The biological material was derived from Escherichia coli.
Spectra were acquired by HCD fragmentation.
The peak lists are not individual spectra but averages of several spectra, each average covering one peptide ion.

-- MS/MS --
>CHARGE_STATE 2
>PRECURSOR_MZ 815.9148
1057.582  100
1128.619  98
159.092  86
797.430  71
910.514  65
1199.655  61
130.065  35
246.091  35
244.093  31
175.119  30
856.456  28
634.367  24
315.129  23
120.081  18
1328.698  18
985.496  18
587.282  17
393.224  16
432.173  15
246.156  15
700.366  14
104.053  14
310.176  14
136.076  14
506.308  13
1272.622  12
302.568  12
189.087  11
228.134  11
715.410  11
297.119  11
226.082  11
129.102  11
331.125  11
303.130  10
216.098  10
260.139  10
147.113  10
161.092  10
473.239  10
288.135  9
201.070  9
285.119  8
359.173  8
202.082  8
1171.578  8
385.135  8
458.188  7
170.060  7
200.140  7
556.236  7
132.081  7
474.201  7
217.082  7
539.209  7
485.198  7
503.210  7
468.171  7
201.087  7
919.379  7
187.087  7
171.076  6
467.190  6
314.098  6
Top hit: TSNEAAFLYQLFAR, firm, 99%
PTMs: none; Theoretical neutral mass: 1629.8151 Da; Organism: Escherichia coli; Residues the ladder does not order: T1-S2
Fragment matches: 1057.582 y8, 1128.619 y9, 797.430 y6, 910.514 y7, 1199.655 y10, 244.093 NE internal, 175.119 y1, 634.367 y5, 315.129 NEA internal, 120.081 Imm-F, 1328.698 y11, 393.224 y3, 432.173 b4, 246.156 y2, 136.076 Imm-Y, 506.308 y4, 189.087 b2, 297.119 NEA-H2O internal, 226.082 NE-H2O internal, 331.125 SNE internal, 303.130 b3, 216.098 NE-CO internal, 161.092 a2, 285.119 b3-H2O, 202.082 SN internal, 556.236 b6-H2O, 485.198 b5-H2O, 503.210 b5, 201.087 EA internal, 171.076 b2-H2O